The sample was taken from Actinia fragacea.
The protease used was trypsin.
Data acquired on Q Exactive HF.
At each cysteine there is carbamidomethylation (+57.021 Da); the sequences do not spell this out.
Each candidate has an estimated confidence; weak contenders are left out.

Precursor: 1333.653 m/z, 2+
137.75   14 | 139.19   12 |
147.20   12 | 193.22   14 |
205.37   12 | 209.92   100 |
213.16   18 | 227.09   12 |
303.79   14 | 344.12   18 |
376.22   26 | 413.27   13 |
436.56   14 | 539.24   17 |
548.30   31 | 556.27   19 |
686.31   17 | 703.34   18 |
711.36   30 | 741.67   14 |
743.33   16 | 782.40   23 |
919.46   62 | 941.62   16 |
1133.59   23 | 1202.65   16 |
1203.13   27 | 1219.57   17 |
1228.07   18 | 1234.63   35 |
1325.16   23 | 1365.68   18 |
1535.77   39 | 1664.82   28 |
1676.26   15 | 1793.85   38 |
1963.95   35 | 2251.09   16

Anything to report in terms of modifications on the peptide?
No.

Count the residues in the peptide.
The peptide is 24 residues long.

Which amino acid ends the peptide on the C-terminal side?
That is lysine (K).

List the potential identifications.
VINDNFGIEEGLMTTIHAYTATQK
Estimated probability: 0.90

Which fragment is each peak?
- b2, 213.16
- internal NDN, 344.12
- y3, 376.22
- b5-NH3, 539.24
- y5, 548.30
- b5, 556.27
- b6-NH3, 686.31
- b6, 703.34
- y6, 711.36
- b7-NH3, 743.33
- y7, 782.40
- y8, 919.46
- y10, 1133.59
- y11, 1234.63
- y12, 1365.68
- y14, 1535.77
- y15, 1664.82
- y16, 1793.85
- y18, 1963.95